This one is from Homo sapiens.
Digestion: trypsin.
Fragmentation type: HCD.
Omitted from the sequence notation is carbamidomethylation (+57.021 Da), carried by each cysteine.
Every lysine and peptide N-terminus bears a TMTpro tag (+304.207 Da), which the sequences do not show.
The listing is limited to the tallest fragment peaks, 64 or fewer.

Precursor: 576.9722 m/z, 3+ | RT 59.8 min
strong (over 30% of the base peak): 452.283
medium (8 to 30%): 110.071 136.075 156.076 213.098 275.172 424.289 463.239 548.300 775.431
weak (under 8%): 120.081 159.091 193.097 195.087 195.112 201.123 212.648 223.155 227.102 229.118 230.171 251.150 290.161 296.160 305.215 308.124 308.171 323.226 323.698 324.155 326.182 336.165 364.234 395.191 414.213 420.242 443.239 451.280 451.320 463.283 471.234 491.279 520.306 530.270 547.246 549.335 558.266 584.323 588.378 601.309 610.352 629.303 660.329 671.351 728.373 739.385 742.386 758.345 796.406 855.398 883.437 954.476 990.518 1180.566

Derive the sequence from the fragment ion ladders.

The precursor is at m/z 576.9722, its charge is 3+, and its neutral mass is 1727.895 Da.

Reading the y ions from the C-terminus, with water plus a proton (19.018) as the start:
y1 156.076: +137.058 = H
y2 213.098: +57.022 = G
y3 326.182: +113.084 = L/I
y4 463.239: +137.057 = H
y6 739.385: +276.146 = a gap that may be L/I + Y (this step gives no order)
y7 796.406: +57.021 = G
y8 883.437: +87.031 = S
y9 954.476: +71.039 = A
y11 1180.566: +226.090 = a gap that may be E + P (this step gives no order)
Mass difference, last y ion to MH+: 548.34 = a gap that may be F + P, or L/I + M, after taking off the terminal +304.21 (this step gives no order)

Starting from a proton (1.007), the b series reads from the N-terminus:
b1 452.283: +451.276 = F with the terminal +304.21
b2 549.335: +97.052 = P
b4 775.431: +226.096 = a gap that may be E + P (this step gives no order)
b ion 990.518: +215.087 = a gap that may be N + T, or Q + S (this step gives no order)

Putting the steps together: FP[226.096]ASG[276.146]HLGH. This is not a full sequence. Any L could be I.

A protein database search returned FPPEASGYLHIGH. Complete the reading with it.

226.096: PE, 226.095 by calculation
276.146: YL, 276.147 by calculation
Calculated mass 1727.896 Da; observed 1727.895 Da.

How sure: 99%
Marked peaks: 156.076 (y1 +H) | 213.098 (y2 +G) | 326.182 (y3 +I) | 463.239 (y4 +H) | 739.385 (y6 +YL) | 796.406 (y7 +G) | 883.437 (y8 +S) | 954.476 (y9 +A) | 1180.566 (y11 +PE) | 452.283 (b1 +F) | 549.335 (b2 +P) | 775.431 (b4 +PE) | 990.518 (b7 +ASG) | 195.087 (y2-H2O) | 308.171 (y3-H2O) | 424.289 (a1) | 195.112 (internal PP) | 223.155 (internal LH-CO) | 227.102 (internal PE) | 251.150 (internal LH) | 308.124 (internal SGY) | 324.155 (internal PPE) | 364.234 (internal LHI) | 395.191 (internal PPEA) | 414.213 (internal YLH) | 471.234 (internal GYLH) | 110.071 (imm. H) | 120.081 (imm. F) | 136.075 (imm. Y) | 305.215 (tag ion)